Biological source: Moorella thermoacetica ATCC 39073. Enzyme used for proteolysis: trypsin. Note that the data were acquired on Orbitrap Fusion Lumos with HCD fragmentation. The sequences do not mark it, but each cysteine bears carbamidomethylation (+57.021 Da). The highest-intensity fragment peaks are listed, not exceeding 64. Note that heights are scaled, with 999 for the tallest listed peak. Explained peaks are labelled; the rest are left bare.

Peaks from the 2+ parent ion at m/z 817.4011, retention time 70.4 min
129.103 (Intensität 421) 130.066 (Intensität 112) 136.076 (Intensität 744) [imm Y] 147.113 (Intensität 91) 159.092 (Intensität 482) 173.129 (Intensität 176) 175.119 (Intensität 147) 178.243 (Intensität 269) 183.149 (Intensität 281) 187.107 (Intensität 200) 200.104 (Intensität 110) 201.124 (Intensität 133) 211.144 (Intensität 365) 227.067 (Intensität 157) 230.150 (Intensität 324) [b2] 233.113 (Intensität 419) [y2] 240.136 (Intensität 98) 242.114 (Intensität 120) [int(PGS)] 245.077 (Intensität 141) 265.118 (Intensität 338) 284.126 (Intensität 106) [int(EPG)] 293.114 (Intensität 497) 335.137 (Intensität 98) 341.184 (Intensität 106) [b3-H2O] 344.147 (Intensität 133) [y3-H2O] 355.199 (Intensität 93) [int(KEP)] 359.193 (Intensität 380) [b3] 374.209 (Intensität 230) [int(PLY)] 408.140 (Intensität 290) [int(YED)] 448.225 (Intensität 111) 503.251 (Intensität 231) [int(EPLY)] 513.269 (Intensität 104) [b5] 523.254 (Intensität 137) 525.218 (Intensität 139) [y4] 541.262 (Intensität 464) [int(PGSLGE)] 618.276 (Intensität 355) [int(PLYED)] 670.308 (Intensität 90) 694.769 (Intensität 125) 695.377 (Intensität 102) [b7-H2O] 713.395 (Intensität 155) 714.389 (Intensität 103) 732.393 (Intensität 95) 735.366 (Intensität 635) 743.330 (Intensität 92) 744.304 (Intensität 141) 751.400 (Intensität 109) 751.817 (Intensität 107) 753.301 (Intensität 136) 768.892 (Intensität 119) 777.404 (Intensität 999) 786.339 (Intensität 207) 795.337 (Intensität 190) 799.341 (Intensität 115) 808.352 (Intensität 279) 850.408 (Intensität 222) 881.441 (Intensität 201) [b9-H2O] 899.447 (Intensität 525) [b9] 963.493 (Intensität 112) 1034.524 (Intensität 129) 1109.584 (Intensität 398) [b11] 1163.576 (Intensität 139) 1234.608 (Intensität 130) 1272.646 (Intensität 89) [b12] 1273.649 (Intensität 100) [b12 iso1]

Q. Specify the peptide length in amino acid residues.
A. Peptide length = 15 residues.

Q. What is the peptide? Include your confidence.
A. TKEPGSLGEPLYEDV
Certainty: almost certain, 99%

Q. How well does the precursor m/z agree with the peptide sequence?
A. The m/z should be 817.4014 in theory, so the error is -0.4 ppm.

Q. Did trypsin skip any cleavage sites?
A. Yes, 1; the enzyme did not cut after K2.